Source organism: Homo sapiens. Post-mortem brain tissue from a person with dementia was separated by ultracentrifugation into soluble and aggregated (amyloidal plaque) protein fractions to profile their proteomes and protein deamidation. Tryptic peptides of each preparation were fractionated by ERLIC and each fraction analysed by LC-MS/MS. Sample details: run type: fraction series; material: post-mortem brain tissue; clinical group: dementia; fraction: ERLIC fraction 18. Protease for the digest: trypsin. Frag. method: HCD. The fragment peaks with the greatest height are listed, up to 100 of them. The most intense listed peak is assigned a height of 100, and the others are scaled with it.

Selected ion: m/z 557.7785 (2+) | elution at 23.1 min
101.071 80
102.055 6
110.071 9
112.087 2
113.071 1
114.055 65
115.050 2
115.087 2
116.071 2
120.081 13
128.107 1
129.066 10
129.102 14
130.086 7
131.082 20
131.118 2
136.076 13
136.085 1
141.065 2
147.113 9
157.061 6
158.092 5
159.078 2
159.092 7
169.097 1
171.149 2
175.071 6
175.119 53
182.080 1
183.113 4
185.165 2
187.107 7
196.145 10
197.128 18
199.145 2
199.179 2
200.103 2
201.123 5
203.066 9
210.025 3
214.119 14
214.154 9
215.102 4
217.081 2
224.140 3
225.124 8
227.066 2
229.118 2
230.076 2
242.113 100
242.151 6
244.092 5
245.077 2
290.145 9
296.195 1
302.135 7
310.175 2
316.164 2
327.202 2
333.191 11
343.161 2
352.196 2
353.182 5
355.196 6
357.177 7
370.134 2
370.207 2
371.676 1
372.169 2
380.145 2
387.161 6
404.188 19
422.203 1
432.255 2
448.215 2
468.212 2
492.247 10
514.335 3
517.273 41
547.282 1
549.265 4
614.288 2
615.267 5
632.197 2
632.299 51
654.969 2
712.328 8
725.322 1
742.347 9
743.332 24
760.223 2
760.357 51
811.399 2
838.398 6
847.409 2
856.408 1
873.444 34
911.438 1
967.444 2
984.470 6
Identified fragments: 101.071 is immonium Q; 112.087 is immonium R-NH3; 114.055 is b1; 158.092 is y1-NH3; 175.119 is y1; 201.123 is int DL-CO; 214.119 is a2; 214.154 is int QL-CO; 229.118 is int DL; 230.076 is int ND; 242.113 is b2; 242.151 is int QL; 244.092 is int QD; 290.145 is y2; 327.202 is a3; 343.161 is int DLN; 355.196 is b3; 357.177 is int LQD; 370.207 is int QLQ; 371.676 is y6-H2O²⁺; 372.169 is y6-NH3²⁺; 387.161 is y3-NH3; 404.188 is y3; 492.247 is y8-H2O²⁺; 517.273 is y4; 549.265 is precursor-NH3²⁺; 614.288 is y5-H2O; 615.267 is y5-NH3; 632.299 is y5; 742.347 is y6-H2O; 743.332 is y6-NH3; 760.357 is y6; 856.408 is y7-NH3; 873.444 is y7; 984.470 is y8-NH3
Top hit: [+42.0106]-AQLQDLNDR (prob. 99%)
Modified residues: acetylation on the N-terminus
Formula: C45H75N15O18
Error: +0.9 ppm
Explained intensity: 69%
Bonds covered: 8 of 8
Measured neutral mass: 1113.542 Da
Order taken from the database: none